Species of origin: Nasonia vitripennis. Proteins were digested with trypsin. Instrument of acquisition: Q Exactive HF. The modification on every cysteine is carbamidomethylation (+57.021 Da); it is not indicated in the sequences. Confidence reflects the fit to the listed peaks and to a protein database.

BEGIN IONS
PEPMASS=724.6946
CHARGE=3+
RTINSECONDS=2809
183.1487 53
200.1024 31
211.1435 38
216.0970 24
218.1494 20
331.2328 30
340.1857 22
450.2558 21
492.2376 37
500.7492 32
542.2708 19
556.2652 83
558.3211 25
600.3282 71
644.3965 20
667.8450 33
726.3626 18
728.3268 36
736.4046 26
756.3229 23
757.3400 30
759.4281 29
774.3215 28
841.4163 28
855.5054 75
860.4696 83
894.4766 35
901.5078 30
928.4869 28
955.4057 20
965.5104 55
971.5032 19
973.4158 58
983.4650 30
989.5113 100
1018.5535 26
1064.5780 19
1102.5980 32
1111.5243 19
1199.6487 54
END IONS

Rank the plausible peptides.
AQNKEGESEPLETDEAILAK (99%)

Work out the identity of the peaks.
218.1494 is y2, 331.2328 is y3, 644.3965 is y6, 759.4281 is y7, 860.4696 is y8, 989.5113 is y9, 1102.5980 is y10, 1199.6487 is y11, 600.3282 is y11²⁺, 200.1024 is b2, 757.3400 is b7, 973.4158 is b9, 971.5032 is y9-H2O, 955.4057 is b9-H2O, 756.3229 is b14-NH3²⁺, 183.1487 is internal PL-CO, 211.1435 is internal PL, 340.1857 is internal EPL